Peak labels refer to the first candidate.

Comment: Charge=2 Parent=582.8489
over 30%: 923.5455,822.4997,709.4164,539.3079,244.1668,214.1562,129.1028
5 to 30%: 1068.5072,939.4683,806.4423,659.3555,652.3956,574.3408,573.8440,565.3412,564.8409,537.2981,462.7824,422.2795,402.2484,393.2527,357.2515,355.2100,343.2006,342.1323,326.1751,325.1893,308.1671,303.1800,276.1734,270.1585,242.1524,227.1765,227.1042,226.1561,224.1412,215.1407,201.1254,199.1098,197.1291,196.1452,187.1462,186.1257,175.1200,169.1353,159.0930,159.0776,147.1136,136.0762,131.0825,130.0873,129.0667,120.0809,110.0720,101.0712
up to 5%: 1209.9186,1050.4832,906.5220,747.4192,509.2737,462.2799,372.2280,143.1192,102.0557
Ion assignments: [(101.0712, "a1+"), (110.0720, "H immonium"), (175.1200, "y1+"), (187.1462, "internal LT-CO"), (197.1291, "internal LT-H2O"), (214.1562, "a2+"), (215.1407, "internal LT"), (224.1412, "b2-H2O+"), (242.1524, "b2+"), (303.1800, "y2+"), (325.1893, "b3-H2O+"), (326.1751, "b3-NH3+"), (343.2006, "b3+"), (355.2100, "y6++"), (402.2484, "y3+"), (462.2799, "y8++"), (539.3079, "y4+"), (573.8440, "parent-H2O++"), (574.3408, "parent-NH3++"), (652.3956, "y5+"), (709.4164, "y6+"), (822.4997, "y7+"), (906.5220, "y8-NH3+"), (923.5455, "y8+")]
Candidate: QLTLGLHVQR, 99%
Formula: C51H89N17O14 | Calculated monoisotopic mass: 1163.6775 Da | Precursor error: +4.9 ppm | Observed mass: 1163.683 Da

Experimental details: Sample from Saccharomyces cerevisiae. Recorded for this sample: material: mitochondria; genotype: fmp40 deletion; method: Orbitrap Exploris 480, DDA positive mode. Peptides were generated by digestion with trypsin. Ions fragmented via HCD.